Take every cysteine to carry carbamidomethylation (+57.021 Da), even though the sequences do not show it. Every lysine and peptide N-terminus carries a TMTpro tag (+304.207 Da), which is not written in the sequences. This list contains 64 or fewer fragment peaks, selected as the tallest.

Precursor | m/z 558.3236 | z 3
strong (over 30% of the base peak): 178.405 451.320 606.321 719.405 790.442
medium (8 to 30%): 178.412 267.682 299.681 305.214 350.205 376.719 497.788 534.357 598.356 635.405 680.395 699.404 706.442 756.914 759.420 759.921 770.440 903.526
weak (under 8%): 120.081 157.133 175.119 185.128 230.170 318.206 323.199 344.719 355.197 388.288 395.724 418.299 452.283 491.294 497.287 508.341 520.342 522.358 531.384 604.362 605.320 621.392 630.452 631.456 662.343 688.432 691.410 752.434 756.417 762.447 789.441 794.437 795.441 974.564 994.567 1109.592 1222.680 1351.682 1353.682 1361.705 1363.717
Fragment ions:
internal IA-CO	157.133
internal IA	185.128
y2-CH4SO²⁺	267.682
y2²⁺	299.681
whole tag	305.214
y3-CH4SO²⁺	318.206
y3²⁺	350.205
y4-H2O²⁺	376.719
y1	451.320
b1	491.294
y2-CH4SO	534.357
y2	598.356
b2	606.321
y3-CH4SO	635.405
a3	691.410
y3	699.404
y4-CH4SO	706.442
b3	719.405
y4-H2O	752.434
a4	762.447
y4	770.440
b4	790.442
b5	903.526
b6	974.564
Assignment: WDIAIATM[Oxidation]K
Posterior probability: 0.99
Modifications: oxidation on M8; Chemical formula: C64[13C]14H127N13[15N]4O20S; Monoisotopic mass: 1671.9515 Da; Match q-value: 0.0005; Source protein: Peptidyl-prolyl cis-trans isomerase FKBP4 (FKBP4, Q02790); Residues: 90-98; Protein's organism: Homo sapiens; Observed mass: 1671.949 Da; Specificity: one end was not made by the enzyme; Order not fixed by the main ion series: none

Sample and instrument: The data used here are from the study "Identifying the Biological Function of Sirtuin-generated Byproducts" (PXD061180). The sample was obtained from Homo sapiens. Conditions of this sample: strain: HCT116; material: cell lysate; extract: soluble fraction after 48-58 °C heat gradient; multiplexed treatments: water control, O-acetyl-ADP-ribose, ADP-ribose, nicotinamide, NAD, AMP (1 mM each). The proteins had been digested by trypsin. Peptides were fragmented with HCD and the spectra were recorded on Orbitrap Fusion Lumos.